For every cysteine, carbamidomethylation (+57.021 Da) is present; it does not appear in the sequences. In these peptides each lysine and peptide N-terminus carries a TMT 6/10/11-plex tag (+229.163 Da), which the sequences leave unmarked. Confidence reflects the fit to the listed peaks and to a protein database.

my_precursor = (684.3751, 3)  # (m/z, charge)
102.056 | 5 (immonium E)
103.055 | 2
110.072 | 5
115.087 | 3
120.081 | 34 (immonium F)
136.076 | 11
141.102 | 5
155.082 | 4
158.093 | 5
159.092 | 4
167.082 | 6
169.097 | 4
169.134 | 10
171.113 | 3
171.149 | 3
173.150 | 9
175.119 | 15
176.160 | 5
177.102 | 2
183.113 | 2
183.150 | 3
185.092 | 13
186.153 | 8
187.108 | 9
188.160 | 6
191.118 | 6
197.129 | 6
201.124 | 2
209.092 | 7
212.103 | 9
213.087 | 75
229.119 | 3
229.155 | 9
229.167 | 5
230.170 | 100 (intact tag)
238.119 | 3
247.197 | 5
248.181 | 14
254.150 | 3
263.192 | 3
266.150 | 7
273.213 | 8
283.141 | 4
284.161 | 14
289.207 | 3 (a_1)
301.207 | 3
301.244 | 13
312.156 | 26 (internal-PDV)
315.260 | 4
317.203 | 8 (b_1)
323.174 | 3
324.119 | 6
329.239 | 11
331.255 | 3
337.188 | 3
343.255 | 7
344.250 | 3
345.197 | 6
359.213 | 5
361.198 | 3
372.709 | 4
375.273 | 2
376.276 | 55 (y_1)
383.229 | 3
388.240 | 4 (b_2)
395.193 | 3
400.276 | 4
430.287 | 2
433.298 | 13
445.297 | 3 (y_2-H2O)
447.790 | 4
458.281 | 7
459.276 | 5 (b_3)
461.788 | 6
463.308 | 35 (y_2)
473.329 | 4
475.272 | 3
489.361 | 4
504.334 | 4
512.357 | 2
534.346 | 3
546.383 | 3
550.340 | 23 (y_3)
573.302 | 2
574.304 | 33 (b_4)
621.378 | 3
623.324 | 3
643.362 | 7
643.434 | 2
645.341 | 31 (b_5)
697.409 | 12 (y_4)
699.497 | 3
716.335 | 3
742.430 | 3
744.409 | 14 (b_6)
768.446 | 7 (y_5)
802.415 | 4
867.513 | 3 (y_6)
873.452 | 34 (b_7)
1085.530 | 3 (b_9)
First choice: SAADAVEPDVVAFSSK (99%)
Modified residues: only the fixed ones
Molecular formula: C85[13C]8H149N19[15N]2O30
Precursor mass error: +2.3 ppm
Explained intensity: 47%
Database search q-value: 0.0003
Residues the ladder does not order: P8-D9

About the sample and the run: This one is from Emiliania huxleyi. Cleaved with trypsin. Fragmentation by HCD; spectra measured on Q Exactive HF.